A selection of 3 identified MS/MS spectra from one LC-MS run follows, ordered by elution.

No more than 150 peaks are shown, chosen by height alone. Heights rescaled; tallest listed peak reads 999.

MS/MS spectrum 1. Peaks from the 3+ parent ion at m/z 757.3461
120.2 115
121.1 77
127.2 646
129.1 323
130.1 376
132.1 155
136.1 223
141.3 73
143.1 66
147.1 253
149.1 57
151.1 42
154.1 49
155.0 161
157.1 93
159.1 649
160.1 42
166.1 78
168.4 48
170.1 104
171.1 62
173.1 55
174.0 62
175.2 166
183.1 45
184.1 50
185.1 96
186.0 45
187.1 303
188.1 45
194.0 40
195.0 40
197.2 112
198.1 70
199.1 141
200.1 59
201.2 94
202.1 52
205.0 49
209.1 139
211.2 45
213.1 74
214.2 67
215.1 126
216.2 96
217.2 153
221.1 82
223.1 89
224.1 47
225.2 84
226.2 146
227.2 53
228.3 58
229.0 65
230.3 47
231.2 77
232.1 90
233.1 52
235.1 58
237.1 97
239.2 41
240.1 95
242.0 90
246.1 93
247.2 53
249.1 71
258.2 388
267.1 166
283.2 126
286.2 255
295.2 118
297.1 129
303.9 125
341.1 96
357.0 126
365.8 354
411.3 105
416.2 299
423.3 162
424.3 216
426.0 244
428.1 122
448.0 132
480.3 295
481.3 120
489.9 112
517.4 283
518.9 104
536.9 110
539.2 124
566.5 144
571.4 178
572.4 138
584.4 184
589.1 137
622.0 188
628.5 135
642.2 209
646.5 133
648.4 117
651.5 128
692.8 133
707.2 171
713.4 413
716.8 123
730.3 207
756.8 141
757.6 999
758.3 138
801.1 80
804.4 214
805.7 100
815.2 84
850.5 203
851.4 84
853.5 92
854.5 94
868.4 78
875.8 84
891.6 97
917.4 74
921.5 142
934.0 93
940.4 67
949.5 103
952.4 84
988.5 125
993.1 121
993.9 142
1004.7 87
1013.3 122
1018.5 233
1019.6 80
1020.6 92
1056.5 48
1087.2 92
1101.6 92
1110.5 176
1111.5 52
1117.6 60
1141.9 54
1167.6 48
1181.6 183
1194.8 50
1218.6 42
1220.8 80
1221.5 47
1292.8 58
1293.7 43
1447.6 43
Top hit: VWTNC[Carbamidomethyl]YHQYPAHAAFGGYK
Estimated confidence: almost certain
Error: +0.1 ppm; Bond coverage: 11 of 18; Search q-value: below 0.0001; Neutral mass: 2269.016 Da
Annotated peaks: imm. W at 159.1 | y7 at 713.4 | a2 at 258.2 | y1-NH3 at 130.1 | y1-H2O at 129.1 | b2 at 286.2 | y1 at 147.1 | y8++ at 426.0 | y10 at 1018.5 | imm. Y at 136.1 | y4 at 424.3 | y6 at 642.2 | y8 at 850.5 | y11 at 1181.6 | y5 at 571.4 | y9 at 921.5 | y17++ at 993.1 | imm. F at 120.2 | y8 isotope at 851.4 | b16++ at 952.4 | y10 isotope at 1019.6 | y3++ at 184.1

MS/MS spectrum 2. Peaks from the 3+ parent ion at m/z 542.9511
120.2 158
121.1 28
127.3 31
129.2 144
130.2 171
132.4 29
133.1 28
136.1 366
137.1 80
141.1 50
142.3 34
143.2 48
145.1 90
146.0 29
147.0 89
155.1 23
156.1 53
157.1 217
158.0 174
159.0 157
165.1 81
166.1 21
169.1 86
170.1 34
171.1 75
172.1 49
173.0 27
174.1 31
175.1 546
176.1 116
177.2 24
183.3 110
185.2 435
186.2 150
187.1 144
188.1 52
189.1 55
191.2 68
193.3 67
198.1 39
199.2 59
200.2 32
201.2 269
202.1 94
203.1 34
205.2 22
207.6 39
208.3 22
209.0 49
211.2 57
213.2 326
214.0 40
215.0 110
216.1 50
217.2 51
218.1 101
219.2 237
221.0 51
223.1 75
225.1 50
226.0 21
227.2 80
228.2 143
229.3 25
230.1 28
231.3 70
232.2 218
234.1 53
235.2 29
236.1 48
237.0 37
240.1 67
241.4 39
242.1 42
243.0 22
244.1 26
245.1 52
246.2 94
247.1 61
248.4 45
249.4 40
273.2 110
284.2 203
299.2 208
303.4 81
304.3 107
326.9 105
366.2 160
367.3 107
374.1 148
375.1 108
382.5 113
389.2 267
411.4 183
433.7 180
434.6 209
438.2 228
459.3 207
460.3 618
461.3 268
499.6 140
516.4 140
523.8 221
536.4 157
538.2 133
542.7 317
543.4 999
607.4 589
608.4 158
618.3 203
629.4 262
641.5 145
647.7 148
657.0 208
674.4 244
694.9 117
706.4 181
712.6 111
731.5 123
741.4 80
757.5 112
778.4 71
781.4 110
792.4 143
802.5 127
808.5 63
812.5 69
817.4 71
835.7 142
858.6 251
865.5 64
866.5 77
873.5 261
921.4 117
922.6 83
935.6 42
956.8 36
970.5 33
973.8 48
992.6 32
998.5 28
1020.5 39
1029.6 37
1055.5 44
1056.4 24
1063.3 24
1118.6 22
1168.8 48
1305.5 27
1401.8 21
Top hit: IAHHLGYEVFAVDR
Estimated confidence: almost certain
Error: +0.0 ppm; Bond coverage: 11 of 13; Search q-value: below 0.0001; Organism: Mycolicibacterium smegmatis; Neutral mass: 1625.831 Da
Annotated peaks: y4 at 460.3 | y5 at 607.4 | y1 at 175.1 | b2 at 185.2 | imm. Y at 136.1 | y3 at 389.2 | b6 at 629.4 | a2 or y1-H2O at 157.1 | b4 at 459.3 | y6 at 706.4 | y5 isotope at 608.4 | imm. F at 120.2 | b7 at 792.4 | b8 at 921.4 | y13++ at 757.5 | y9 at 1055.5 | b9 at 1020.5 | b4++ at 230.1 | y8 at 998.5 | y9 isotope at 1056.4

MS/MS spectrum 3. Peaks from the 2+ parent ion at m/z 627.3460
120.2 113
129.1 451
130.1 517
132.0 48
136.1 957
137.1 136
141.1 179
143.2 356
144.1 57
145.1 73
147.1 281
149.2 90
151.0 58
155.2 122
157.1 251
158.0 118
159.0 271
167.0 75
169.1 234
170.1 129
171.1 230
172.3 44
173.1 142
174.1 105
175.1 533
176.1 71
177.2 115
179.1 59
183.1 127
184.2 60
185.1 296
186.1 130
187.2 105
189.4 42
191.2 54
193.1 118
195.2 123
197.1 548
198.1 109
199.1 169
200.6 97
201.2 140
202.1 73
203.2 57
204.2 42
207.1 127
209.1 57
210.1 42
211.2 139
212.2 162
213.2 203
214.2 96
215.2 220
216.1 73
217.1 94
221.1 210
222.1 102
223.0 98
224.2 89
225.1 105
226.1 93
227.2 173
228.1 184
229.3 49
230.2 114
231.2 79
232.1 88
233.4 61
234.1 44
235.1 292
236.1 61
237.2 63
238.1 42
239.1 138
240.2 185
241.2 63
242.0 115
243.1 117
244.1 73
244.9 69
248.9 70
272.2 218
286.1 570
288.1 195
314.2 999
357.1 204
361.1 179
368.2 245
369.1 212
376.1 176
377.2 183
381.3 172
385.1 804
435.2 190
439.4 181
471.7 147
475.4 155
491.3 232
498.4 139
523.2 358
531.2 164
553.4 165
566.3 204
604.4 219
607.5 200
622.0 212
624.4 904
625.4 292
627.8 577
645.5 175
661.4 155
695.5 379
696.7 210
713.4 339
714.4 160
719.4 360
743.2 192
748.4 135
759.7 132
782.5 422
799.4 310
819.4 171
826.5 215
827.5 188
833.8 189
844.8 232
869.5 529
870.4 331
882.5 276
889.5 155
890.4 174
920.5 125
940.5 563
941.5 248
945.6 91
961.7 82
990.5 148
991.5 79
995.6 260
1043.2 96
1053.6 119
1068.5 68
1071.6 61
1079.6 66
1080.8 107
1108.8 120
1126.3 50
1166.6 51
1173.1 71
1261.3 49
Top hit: [Acetyl]-TAVASSAPAAPIR
Estimated confidence: almost certain
Error: -0.1 ppm; Bond coverage: 9 of 12; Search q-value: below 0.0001; Organism: Mycolicibacterium smegmatis; Neutral mass: 1252.677 Da
Annotated peaks: b3 at 314.2 | y6 at 624.4 | y3 or b4 at 385.1 | a3 at 286.1 | y10 at 940.5 | b2-H2O at 197.1 | y1 at 175.1 | y9 at 869.5 | y8 at 782.5 | y7 at 695.5 | y9 isotope at 870.4 | y6 isotope at 625.4 | y1-H2O at 157.1 | y10 isotope at 941.5 | y3-NH3 or b4-NH3 at 368.2 | b2 at 215.2 | y7 isotope at 696.7 | y2 at 288.1 | b12 at 1079.6 | b1 at 144.1

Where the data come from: This one is from Mycolicibacterium smegmatis. Sample details: material: whole cells; medium: Middlebrook 7H9; time: mid-exponential phase (OD600 0.8); genotype: wild type. Protein cleavage by trypsin. The mass spectrometer used for acquisition was Orbitrap Fusion. Fragments were measured at unit resolution, so match them within 0.5 m/z.